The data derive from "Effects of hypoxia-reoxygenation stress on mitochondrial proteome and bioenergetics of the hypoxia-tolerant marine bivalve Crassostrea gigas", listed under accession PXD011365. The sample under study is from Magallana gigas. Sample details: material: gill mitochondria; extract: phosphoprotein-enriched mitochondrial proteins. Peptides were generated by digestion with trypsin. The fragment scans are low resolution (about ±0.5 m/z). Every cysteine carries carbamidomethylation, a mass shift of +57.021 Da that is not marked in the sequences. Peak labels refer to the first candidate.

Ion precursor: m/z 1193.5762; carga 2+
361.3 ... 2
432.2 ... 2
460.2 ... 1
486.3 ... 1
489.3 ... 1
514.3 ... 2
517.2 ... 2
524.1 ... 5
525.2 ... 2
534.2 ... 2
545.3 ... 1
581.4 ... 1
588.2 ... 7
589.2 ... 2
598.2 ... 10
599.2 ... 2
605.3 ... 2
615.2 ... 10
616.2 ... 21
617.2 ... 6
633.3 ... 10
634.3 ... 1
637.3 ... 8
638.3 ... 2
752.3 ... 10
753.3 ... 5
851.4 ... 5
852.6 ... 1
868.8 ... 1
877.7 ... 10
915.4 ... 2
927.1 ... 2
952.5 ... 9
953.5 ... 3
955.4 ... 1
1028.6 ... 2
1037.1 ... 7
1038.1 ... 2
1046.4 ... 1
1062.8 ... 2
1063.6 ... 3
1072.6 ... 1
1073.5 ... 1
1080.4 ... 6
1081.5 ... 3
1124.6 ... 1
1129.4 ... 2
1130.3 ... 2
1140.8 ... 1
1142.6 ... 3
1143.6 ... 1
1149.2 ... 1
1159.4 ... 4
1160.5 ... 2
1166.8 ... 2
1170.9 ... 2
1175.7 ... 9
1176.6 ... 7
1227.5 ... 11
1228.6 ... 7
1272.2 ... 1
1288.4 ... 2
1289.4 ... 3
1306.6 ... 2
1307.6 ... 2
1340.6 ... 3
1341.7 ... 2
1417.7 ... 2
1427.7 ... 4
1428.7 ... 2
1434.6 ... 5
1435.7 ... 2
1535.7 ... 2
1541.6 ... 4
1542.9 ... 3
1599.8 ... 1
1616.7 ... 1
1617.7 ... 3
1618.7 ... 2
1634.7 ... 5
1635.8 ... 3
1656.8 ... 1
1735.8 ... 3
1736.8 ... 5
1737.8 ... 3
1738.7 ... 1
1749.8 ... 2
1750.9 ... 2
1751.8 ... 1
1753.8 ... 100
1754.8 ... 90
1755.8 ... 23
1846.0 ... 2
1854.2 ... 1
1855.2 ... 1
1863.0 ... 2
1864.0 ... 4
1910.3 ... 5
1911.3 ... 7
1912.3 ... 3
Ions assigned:
mz,ion
524.1,y4
637.3,y5 +L
752.3,y6 +D
851.4,y7 +V
952.5,y8 +T
1080.4,y9 +Q
1227.5,y10 +F
1340.6,y11 +L
1427.7,y12 +S
1541.6,y13 +N
1753.8,y15 +PD
877.7,y15^2
1037.1,y18^2 +YGV
633.3,b7
1159.4,b12
1306.6,b13 +F
1434.6,b14 +Q
1634.7,b16 +TV
1749.8,b17 +D
1863.0,b18 +L
1735.8,y15-18
1736.8,y15-17
615.2,b7-18
616.2,b7-17
1142.6,b12-17
1417.7,b14-17
1617.7,b16-17
525.2,y4 iso1
617.2,b7-17 iso1
634.3,b7 iso1
638.3,y5 iso1
753.3,y6 iso1
852.6,y7 iso1
953.5,y8 iso1
1081.5,y9 iso1
1143.6,b12-17 iso1
1160.5,b12 iso1
1228.6,y10 iso1
1307.6,b13 iso1
1341.7,y11 iso1
1428.7,y12 iso1
1435.7,b14 iso1
1618.7,b16-17 iso1
1635.8,b16 iso1
1737.8,y15-17 iso1
1750.9,b17 iso1
1754.8,y15 iso1
Peptide call: GANAYGVPDNSLFQTVDLYEGR
P(correct): 0.90
PTMs: none; Share of listed intensity explained: 73%; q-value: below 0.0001; Stretches of unproven order: G1-A4, Y5-V7, P8-D9, Y19-R22